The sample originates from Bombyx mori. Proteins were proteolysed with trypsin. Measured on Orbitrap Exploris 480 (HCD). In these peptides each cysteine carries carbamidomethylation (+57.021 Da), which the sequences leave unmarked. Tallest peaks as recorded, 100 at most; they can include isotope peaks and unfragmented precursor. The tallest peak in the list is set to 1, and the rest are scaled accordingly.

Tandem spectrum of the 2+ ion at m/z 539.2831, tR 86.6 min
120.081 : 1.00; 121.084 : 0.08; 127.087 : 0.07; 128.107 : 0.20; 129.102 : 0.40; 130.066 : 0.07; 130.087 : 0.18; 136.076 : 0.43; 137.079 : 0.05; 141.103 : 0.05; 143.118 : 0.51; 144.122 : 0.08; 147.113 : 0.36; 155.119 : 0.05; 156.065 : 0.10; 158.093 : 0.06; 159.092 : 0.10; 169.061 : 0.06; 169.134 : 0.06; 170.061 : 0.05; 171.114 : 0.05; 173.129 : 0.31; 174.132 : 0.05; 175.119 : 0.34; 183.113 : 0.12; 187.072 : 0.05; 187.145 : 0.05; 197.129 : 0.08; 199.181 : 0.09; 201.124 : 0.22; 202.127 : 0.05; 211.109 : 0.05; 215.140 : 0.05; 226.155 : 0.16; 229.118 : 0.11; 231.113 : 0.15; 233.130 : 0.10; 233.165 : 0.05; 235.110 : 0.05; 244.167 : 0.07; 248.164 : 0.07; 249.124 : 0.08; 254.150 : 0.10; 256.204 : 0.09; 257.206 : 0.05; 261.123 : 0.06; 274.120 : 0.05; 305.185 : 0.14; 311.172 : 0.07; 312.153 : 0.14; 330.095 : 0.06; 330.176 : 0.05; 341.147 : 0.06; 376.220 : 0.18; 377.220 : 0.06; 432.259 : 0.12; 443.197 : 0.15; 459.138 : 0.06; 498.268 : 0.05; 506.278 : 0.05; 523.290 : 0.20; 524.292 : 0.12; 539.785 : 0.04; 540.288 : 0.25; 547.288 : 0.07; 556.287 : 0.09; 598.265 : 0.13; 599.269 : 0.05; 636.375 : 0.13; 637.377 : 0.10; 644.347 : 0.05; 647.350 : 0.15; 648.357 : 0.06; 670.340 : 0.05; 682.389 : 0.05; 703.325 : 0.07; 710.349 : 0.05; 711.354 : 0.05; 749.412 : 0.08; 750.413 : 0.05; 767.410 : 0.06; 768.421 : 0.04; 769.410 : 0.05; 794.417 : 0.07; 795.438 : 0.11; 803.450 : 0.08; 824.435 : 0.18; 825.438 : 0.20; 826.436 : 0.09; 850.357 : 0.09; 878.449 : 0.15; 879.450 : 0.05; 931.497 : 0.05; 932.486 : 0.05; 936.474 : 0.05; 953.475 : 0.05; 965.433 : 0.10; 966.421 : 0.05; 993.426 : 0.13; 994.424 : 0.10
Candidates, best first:
* SLEIESMIR, probability 0.90
Modifications: none | Precursor error: -1.8 ppm | Cleavages seen: 3 of 8 | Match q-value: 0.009 | From protein: Dolichyl-diphosphooligosaccharide-protein glycosyltransferase subunit TMEM258 (A0A8R2LUY7) | Location: 2-10
Peak annotations: y1-NH3 (158.093) | a2 (173.129) | a2 isotope (174.132) | y1 (175.119) | b2-H2O (183.113) | b2 (201.124) | b2 isotope (202.127) | b3-H2O (312.153) | y4 (506.278)